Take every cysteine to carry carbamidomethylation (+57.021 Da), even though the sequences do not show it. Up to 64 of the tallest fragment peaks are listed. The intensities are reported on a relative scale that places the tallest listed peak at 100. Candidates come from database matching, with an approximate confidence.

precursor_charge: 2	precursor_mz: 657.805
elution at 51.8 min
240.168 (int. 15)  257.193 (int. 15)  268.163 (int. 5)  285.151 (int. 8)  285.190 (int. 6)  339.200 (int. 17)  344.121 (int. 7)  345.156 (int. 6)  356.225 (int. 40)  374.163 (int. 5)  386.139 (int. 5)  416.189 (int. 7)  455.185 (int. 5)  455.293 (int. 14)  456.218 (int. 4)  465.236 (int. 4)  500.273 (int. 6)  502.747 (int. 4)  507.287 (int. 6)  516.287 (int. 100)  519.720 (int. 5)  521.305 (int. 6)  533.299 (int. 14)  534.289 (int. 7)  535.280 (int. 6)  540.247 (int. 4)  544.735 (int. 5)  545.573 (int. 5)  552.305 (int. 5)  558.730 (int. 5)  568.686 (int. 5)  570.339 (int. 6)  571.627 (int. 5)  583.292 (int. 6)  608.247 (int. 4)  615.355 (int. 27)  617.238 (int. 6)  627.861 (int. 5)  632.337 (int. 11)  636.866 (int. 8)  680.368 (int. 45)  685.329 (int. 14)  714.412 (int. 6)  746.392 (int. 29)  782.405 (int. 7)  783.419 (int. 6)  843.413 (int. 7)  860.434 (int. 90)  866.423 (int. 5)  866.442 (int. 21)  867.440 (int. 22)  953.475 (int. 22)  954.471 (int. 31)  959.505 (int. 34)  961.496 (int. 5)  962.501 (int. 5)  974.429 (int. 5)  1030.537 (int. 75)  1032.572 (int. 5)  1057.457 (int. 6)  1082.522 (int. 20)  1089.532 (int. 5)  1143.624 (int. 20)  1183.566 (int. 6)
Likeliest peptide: MTESWFSALSR, probability 0.99
Theoretical neutral mass: 1313.6074 Da
Measured neutral mass: 1313.595 Da
Order not shown by the fragments: S7-R11
Fragment matches: b3-H2O = 344.121 | y5 = 533.299 | b5-H2O = 617.238 | y6 = 680.368 | y7 = 866.442 | y7 isotope = 867.440 | y8 = 953.475 | y9 = 1082.522 | y10 = 1183.566

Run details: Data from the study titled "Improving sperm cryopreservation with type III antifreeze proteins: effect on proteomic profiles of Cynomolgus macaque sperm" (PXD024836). Sample conditions: organism: Macaca fascicularis; material: sperm. Enzyme used for proteolysis: trypsin. Spectra were acquired on timsTOF Pro.